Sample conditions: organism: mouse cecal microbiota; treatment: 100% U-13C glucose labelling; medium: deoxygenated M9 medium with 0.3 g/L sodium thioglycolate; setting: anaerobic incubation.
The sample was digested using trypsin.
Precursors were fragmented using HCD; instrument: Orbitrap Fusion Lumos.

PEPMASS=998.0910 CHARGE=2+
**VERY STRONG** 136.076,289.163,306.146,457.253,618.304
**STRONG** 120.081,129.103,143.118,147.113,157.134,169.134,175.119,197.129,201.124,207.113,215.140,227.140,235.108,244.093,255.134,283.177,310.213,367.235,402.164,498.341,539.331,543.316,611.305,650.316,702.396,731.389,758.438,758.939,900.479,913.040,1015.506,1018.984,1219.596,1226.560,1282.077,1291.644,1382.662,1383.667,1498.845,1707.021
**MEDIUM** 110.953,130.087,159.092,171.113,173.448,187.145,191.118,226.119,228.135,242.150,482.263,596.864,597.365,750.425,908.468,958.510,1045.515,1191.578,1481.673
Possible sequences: {"AVPVIPPELRPLVPLDGGR": "90%"}
Modifications: none | Error: -0.1 ppm | Bonds covered: 6 of 18 | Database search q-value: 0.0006 | Neutral mass: 1994.167 Da | Residues the ladder does not order: A1-V2, P3-V4, P6-E8, L9-D16
Labelled peaks:
y3: 289.16
y1: 175.12
b4: 367.24
y14^2+ 13C: 758.94
y17^2+: 913.04
b16: 1707.02
y14^2+: 758.44
a2: 143.12
y14-NH3: 1498.85
b2: 171.11
y11^2+ 13C: 597.37
y11^2+: 596.86